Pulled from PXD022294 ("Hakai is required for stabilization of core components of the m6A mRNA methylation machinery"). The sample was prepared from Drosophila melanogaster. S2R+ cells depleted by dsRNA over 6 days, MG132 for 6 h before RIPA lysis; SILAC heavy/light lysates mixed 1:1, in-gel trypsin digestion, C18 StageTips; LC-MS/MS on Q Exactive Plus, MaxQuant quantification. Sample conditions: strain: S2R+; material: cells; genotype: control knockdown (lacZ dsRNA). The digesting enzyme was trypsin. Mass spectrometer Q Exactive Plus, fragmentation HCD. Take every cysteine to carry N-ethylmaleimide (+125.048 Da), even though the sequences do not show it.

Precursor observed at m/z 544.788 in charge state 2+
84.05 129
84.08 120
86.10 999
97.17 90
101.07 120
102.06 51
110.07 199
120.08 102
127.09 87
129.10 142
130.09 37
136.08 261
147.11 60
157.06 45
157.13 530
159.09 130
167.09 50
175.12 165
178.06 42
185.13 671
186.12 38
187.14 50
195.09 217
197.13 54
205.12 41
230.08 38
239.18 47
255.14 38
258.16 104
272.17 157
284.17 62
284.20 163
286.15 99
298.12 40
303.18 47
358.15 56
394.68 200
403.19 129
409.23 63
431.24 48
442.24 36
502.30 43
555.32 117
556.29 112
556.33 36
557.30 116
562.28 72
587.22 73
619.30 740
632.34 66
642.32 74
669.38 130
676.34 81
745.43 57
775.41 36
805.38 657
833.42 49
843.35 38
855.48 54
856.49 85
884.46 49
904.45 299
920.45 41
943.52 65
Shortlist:
* AIVWGMQQR 0.99
Chemical formula: C48H77N15O12S; Bond coverage: 7 of 8; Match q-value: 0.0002
Explained peaks:
84.05	Imm-Q-17
86.10	Imm-L/I
101.07	Imm-Q
157.13	a_2
159.09	Imm-W
175.12	y_1
185.13	b_2
284.20	b_3
286.15	y_2-17
303.18	y_2
394.68	y_6-17(2+)
403.19	y_6(2+)
431.24	y_3
562.28	y_4
619.30	y_5
805.38	y_6
904.45	y_7